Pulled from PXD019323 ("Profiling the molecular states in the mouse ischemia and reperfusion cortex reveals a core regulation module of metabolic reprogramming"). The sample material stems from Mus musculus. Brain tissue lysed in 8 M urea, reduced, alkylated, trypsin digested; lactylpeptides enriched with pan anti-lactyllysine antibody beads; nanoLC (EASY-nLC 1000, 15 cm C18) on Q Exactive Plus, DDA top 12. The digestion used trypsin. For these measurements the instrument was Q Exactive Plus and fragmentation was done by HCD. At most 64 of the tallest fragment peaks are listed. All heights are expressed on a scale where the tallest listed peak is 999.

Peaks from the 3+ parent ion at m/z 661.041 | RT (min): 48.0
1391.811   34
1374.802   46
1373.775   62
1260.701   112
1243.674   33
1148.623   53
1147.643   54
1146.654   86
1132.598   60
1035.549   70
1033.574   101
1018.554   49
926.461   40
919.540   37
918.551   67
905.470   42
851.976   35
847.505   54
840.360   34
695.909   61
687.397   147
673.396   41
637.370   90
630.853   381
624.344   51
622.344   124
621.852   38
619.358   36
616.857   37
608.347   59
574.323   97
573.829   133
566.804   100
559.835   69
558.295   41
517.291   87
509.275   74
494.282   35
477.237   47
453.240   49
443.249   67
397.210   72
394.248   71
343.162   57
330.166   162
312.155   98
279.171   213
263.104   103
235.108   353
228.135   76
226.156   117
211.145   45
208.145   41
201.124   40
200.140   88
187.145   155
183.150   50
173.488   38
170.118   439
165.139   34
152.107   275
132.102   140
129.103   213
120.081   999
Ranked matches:
- KPPAKDPLADLNIK(+86.04)DFL | 90%
Elemental formula: C92H149N21O27
Theoretical neutral mass: 1980.0932 Da
Intensity explained: 65%
Organism: Mus musculus
Precursor neutral mass: 1980.101 Da
Peak assignments: y1 = 132.102, y2 = 279.171, y10^2 = 624.344, b2 = 226.156, b4 = 394.248, b6 = 637.370, b8 = 847.505, b9 = 918.551, b10 = 1033.574, b10^2 = 517.291, b11 = 1146.654, b11^2 = 573.829, b12 = 1260.701, b12^2 = 630.853, b13 = 1373.775, b13^2 = 687.397, b15^2 = 851.976, b2-H2O = 208.145, b6-H2O = 619.358, b12-NH3 = 1243.674, b12-H2O^2 = 621.852, b12-NH3^2 = 622.344, internal-PL-CO = 183.150, internal-AK = 200.140, internal-PL = 211.145, internal-LN = 228.135, internal-DF-CO = 235.108, internal-DF = 263.104, internal-K(+86.04)D = 330.166, internal-DLN = 343.162, internal-DPLA = 397.210, internal-IK(+86.04)D = 443.249, internal-K(+86.04)DF = 477.237, internal-PPAKD = 509.275, imm. F = 120.081